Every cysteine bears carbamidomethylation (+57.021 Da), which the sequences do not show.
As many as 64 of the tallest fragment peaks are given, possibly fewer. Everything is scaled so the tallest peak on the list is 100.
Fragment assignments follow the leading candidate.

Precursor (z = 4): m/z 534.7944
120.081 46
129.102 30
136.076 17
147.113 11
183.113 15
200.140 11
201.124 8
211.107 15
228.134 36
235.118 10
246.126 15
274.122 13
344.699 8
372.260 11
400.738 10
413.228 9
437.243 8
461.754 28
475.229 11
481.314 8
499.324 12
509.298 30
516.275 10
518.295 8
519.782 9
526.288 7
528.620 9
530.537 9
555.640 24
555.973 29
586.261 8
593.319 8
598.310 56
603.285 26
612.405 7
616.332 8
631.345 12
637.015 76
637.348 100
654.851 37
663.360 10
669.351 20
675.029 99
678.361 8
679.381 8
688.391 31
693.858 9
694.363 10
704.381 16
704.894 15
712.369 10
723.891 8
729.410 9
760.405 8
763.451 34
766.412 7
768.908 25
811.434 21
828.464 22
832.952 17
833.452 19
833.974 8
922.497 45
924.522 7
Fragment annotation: 147.11 is y1; 688.39 is y6; 344.70 is y6(2+); 413.23 is y7(2+); 922.50 is y8; 461.75 is y8(2+); 518.30 is y9(2+); 598.31 is y10(2+); 654.85 is y11(2+); 704.38 is y12(2+); 768.91 is y13(2+); 832.95 is y14(2+); 555.64 is y14(3+); 637.02 is y16(3+); 675.03 is y17(3+); 228.13 is b2; 828.46 is b7; 129.10 is y1-H2O; 211.11 is b2-NH3; 712.37 is b6-NH3; 811.43 is b7-NH3; 924.52 is b8-NH3; 200.14 is a2; 530.54 is precursor-NH3(4+); 235.12 is internal-PH; 246.13 is internal-IC-CO; 274.12 is internal-IC; 555.97 is y14(3+) iso1; 637.35 is y16(3+) iso1; 833.45 is y14(2+) iso1
Plausible peptides: {"LNLMKEVICIPHPELTTK": "99%"}
Molecular formula: C95H162N24O27S2
Precursor error: +0.1 ppm
Explained intensity: 66%
Bond coverage: 12 of 17
Order not shown by the fragments: L3-M4, P13-T17

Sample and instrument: Experimental condition: run type: standard. Fragmentation method: HCD. No biological sample was used; the peptides were synthesised.